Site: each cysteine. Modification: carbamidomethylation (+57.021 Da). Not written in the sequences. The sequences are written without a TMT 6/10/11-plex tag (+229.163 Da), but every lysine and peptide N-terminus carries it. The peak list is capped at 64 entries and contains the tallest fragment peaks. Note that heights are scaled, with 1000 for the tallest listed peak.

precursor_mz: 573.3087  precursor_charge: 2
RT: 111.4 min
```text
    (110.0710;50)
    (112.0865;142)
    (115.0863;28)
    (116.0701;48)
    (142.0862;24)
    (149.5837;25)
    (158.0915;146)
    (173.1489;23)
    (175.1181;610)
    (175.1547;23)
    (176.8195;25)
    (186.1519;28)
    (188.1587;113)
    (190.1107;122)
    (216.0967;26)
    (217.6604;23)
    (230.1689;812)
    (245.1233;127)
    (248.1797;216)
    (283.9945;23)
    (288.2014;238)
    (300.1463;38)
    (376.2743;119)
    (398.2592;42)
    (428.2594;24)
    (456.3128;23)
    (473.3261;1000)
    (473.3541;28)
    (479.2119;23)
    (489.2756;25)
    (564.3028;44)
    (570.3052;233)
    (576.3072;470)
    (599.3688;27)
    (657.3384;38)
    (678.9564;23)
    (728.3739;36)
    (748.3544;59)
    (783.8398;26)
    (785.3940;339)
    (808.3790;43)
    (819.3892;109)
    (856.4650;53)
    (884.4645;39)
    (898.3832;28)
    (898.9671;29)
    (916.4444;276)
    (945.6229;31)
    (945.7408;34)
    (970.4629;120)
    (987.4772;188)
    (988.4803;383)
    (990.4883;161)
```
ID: PAGDSAGVSR
Reliability: confident
Other contenders: none found
Modified residues: only the fixed ones
Elemental formula: C44[13C]4H81N14[15N]O17
Mass error: -1.0 ppm
Protein: PAS domain-containing protein (CHLRE_10g427850v5, A0A2K3D9L6)
Residues: 1770-1779
Observed mass: 1144.603 Da
Identified fragments: imm(R-NH3) 112.0865, y1-NH3 158.0915, y1 175.1181, internal SAG 216.0967, cleaved tag 230.1689, y2-NH3 245.1233, b2 398.2592, y5 489.2756, precursor-H2O 2+ 564.3028, b4 570.3052, y6 576.3072, b5 657.3384, b6 728.3739, y8 748.3544, b7 785.3940, y9 819.3892, a8 856.4650, b8 884.4645

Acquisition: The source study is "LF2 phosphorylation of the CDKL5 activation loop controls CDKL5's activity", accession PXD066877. Species: Chlamydomonas reinhardtii. Sample conditions: method: TMT 6-plex, Q Exactive Plus. Protease used: trypsin. These are HCD spectra.